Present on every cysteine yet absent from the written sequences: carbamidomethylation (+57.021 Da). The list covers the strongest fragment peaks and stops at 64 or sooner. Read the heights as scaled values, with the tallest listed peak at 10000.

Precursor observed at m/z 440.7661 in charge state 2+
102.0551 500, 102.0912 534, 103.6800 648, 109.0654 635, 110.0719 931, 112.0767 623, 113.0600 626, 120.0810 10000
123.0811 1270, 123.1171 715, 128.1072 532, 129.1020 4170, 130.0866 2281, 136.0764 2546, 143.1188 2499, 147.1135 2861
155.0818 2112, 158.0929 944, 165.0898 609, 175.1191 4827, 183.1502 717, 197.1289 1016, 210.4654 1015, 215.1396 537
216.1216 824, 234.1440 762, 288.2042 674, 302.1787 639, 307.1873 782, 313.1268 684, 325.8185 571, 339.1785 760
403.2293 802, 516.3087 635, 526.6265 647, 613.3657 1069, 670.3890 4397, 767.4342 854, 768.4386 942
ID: IPGPLLDR, 99%
Mods: none
Mass error: -0.2 ppm
Explained intensity: 26%
Bonds covered: 6 of 7
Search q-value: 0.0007
From protein: Lon protease homolog, mitochondrial (PHATRDRAFT_18202, B7FSL4)
Species: Phaeodactylum tricornutum
Measured neutral mass: 879.518 Da
Ion assignments: y1 at 175.12, y3 at 403.23, y4 at 516.31, y5 at 613.37, y5^2+ at 307.19, y6 at 670.39, y7 at 767.43, y1-NH3 at 158.09, a2 at 183.15

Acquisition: The sample analysed here came from Phaeodactylum tricornutum. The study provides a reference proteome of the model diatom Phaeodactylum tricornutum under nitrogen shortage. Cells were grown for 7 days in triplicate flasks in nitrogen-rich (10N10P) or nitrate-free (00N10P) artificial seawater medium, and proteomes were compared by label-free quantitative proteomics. Recorded for this sample: strain: Pt1 CCMP2561; material: cells; time: 7 days. Digestion of the proteins employed trypsin. The measurements used Q Exactive HF as the mass spectrometer and HCD for fragmentation.